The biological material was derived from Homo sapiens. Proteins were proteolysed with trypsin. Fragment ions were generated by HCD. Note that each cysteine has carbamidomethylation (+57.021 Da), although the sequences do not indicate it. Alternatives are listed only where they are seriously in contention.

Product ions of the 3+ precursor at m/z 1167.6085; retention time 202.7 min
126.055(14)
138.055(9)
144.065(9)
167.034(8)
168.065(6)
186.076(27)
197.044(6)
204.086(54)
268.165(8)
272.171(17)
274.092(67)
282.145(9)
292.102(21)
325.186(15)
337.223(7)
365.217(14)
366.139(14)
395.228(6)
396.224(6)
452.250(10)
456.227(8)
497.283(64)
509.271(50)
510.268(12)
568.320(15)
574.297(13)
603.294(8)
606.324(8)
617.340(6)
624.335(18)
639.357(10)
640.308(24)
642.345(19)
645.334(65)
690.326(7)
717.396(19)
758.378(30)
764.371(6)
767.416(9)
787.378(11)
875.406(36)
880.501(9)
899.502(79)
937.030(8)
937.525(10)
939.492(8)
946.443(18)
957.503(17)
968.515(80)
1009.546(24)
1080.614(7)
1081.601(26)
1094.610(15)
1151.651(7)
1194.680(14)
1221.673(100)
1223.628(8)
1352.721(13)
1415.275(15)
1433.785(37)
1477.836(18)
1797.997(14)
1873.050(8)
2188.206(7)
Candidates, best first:
  (ac)-AAPLGGMFSGQPPGPPQAPPGLPGQASLLQAAPGAPR, strong
Calculated mass: 3499.8034 Da
Bond coverage: 17 of 36
Source protein: Mediator of RNA polymerase II transcription subunit 28 (MED28, Q9H204)
Residues: 2-38
Taxon: Homo sapiens
Precursor neutral mass: 3499.804 Da
Residues the ladder does not order: A1-P3, S9-Q11, P12-A18, P19-L22, P23-Q25, S27-L28, P33-A35, P36-R37
Assignments:
126.055(14) unknown
138.055(9) unknown
144.065(9) unknown
167.034(8) unknown
168.065(6) unknown
186.076(27) unknown
197.044(6) unknown
204.086(54) unknown
268.165(8) int PLG
272.171(17) y2
274.092(67) unknown
282.145(9) b3
292.102(21) unknown
325.186(15) int PLGG
337.223(7) unknown
365.217(14) int PPGL
366.139(14) unknown
395.228(6) b4
396.224(6) int LPGQ
452.250(10) b5
456.227(8) int PLGGM
497.283(64) y5
509.271(50) b6
510.268(12) unknown
568.320(15) y6
574.297(13) int PPGPPQ
603.294(8) int PLGGMF
606.324(8) unknown
617.340(6) unknown
624.335(18) unknown
639.357(10) y7
640.308(24) b7
642.345(19) unknown
645.334(65) unknown
690.326(7) unknown
717.396(19) y15++
758.378(30) unknown
764.371(6) unknown
767.416(9) y8
787.378(11) b8
875.406(36) unknown
880.501(9) y9
899.502(79) y19++
937.030(8) unknown
937.525(10) unknown
939.492(8) unknown
946.443(18) unknown
957.503(17) unknown
968.515(80) unknown
1009.546(24) unknown
1080.614(7) y11
1081.601(26) unknown
1094.610(15) unknown
1151.651(7) y12
1194.680(14) unknown
1221.673(100) y26++
1223.628(8) unknown
1352.721(13) unknown
1415.275(15) unknown
1433.785(37) y15
1477.836(18) unknown
1797.997(14) y19
1873.050(8) unknown
2188.206(7) unknown